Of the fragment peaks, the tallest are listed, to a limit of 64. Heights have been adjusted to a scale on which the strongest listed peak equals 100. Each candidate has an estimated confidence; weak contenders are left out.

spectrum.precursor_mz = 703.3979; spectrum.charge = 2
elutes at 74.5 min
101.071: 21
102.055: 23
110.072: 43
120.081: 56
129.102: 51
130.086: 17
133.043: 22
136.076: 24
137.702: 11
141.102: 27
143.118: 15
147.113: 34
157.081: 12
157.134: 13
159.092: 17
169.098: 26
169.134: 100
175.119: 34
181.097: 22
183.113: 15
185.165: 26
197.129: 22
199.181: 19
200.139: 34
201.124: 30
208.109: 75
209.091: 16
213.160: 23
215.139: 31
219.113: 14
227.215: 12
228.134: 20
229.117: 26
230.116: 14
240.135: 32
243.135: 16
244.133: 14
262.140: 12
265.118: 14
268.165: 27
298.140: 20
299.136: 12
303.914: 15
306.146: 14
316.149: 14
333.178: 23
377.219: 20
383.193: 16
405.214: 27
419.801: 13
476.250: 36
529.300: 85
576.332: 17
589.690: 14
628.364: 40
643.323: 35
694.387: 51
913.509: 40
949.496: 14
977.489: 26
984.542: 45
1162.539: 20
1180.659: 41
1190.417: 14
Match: QPPVAWVVPVADK
Estimated confidence: firm, 99%
Modifications: none | Calculated mass: 1404.7765 Da | Matched intensity: 42% | Cleavages seen: 8 of 12 | Neutral mass: 1404.781 Da | Order not fixed by the main ion series: Q1-P2, P3-V4, W6-V7, P9-V10
Assigned peaks:
101.071: 21 <a1>
102.055: 23 <unassigned>
110.072: 43 <unassigned>
120.081: 56 <unassigned>
129.102: 51 <y1-H2O>
130.086: 17 <y1-NH3>
133.043: 22 <unassigned>
136.076: 24 <unassigned>
137.702: 11 <unassigned>
141.102: 27 <unassigned>
143.118: 15 <unassigned>
147.113: 34 <y1>
157.081: 12 <unassigned>
157.134: 13 <unassigned>
159.092: 17 <imm(W)>
169.098: 26 <unassigned>
169.134: 100 <unassigned>
175.119: 34 <unassigned>
181.097: 22 <unassigned>
183.113: 15 <unassigned>
185.165: 26 <unassigned>
197.129: 22 <unassigned>
199.181: 19 <unassigned>
200.139: 34 <unassigned>
201.124: 30 <unassigned>
208.109: 75 <b2-H2O>
209.091: 16 <b2-NH3>
213.160: 23 <unassigned>
215.139: 31 <unassigned>
219.113: 14 <unassigned>
227.215: 12 <unassigned>
228.134: 20 <unassigned>
229.117: 26 <unassigned>
230.116: 14 <unassigned>
240.135: 32 <unassigned>
243.135: 16 <unassigned>
244.133: 14 <y2-H2O>
262.140: 12 <y2>
265.118: 14 <unassigned>
268.165: 27 <int. PVA>
298.140: 20 <unassigned>
299.136: 12 <unassigned>
303.914: 15 <unassigned>
306.146: 14 <b3-NH3>
316.149: 14 <y3-NH3>
333.178: 23 <y3>
377.219: 20 <unassigned>
383.193: 16 <int. PVAD>
405.214: 27 <b4-NH3>
419.801: 13 <unassigned>
476.250: 36 <b5-NH3>
529.300: 85 <y5>
576.332: 17 <unassigned>
589.690: 14 <unassigned>
628.364: 40 <y6>
643.323: 35 <unassigned>
694.387: 51 <parent-H2O++>
913.509: 40 <y8>
949.496: 14 <unassigned>
977.489: 26 <unassigned>
984.542: 45 <y9>
1162.539: 20 <unassigned>
1180.659: 41 <y11>
1190.417: 14 <unassigned>

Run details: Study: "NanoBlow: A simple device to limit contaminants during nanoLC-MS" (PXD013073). The material is from Mus musculus. Sample conditions: material: brain tryptic digest; dose: 100 ng peptide injected. Enzyme: trypsin. MS2 spectra: HCD, acquired on Q Exactive.